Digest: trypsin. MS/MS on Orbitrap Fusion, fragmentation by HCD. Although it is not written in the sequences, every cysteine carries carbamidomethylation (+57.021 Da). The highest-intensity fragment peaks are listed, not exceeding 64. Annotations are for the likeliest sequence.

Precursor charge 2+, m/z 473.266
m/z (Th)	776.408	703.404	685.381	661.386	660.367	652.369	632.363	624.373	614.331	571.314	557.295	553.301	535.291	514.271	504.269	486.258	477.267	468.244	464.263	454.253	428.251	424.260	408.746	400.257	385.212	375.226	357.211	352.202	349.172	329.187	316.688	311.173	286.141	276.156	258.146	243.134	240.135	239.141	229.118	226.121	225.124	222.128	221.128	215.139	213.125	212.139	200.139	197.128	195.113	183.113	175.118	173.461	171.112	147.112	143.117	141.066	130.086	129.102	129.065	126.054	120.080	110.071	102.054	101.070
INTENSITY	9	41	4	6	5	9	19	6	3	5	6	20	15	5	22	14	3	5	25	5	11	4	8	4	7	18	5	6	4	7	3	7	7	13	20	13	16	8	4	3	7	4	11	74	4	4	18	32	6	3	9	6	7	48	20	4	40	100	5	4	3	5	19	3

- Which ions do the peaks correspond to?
  102.054 a1, 129.102 y1-H2O, 130.086 y1-NH3, 147.112 y1, 200.139 AK internal, 213.125 b4-NH3²⁺, 215.139 a2, 225.124 b2-H2O, 229.118 EV internal, 243.134 b2, 258.146 y2-H2O, 276.156 y2, 316.688 y5²⁺, 352.202 y6²⁺, 357.211 y3-H2O, 375.226 y3, 408.746 y7²⁺, 424.260 b4-H2O, 428.251 AKEV internal, 464.263 p-H2O²⁺, 486.258 y4-H2O, 504.269 y4, 553.301 b5-H2O, 571.314 b5, 632.363 y5, 652.369 b6-H2O, 685.381 y6-H2O, 703.404 y6

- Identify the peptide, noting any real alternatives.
  ELAKEVEK
Match probability: 0.99
Close rivals: none found

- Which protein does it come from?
  3-hydroxyisobutyrate dehydrogenase, mitochondrial (Hibadh, Q99L13), residues 141 to 148.

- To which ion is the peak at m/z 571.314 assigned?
  The peak at m/z 571.314 is assigned to b5, which represents the first 5 residues (ELAKE), charge 1+.

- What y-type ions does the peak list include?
  y1, y2, y3, y4, y5, y6 and y7.

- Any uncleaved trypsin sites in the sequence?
  missed=1; after K4.